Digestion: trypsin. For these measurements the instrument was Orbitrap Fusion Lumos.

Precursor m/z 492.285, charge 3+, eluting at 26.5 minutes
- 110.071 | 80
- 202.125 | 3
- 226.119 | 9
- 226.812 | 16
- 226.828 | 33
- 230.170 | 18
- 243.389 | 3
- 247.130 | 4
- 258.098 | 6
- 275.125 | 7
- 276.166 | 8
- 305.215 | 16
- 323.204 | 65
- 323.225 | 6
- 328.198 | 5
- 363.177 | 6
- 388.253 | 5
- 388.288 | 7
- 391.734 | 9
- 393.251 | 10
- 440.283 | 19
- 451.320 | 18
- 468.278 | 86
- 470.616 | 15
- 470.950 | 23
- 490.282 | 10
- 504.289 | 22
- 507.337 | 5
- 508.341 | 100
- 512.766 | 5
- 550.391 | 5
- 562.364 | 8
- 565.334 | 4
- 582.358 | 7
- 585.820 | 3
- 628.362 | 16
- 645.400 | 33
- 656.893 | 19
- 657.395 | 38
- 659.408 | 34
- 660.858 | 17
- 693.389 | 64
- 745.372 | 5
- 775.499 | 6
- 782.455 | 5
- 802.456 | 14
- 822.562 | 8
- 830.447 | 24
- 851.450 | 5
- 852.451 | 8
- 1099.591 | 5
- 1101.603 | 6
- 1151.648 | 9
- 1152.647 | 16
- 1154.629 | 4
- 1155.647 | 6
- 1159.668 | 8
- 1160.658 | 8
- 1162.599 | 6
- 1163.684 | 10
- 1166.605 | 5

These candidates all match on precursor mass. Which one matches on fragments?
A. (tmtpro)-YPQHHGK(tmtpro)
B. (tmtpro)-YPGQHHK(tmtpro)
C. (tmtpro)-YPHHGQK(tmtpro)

A; (tmtpro)-YPQHHGK(tmtpro). Matched b and y ions: 12 for A, 5 for B and 5 for C.

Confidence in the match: 99%
Labelled peaks: 110.071 is imm. H, 226.119 is int PQ, 247.130 is int HH-CO, 275.125 is int HH, 305.215 is cleaved tag, 323.204 is y(3)++, 363.177 is int PQH, 391.734 is y(4)++, 440.283 is a(1), 451.320 is y(1), 468.278 is b(1), 504.289 is y(6)++, 508.341 is y(2), 512.766 is b(6)++, 565.334 is b(2), 645.400 is y(3), 693.389 is b(3), 782.455 is y(4), 802.456 is a(4), 830.447 is b(4)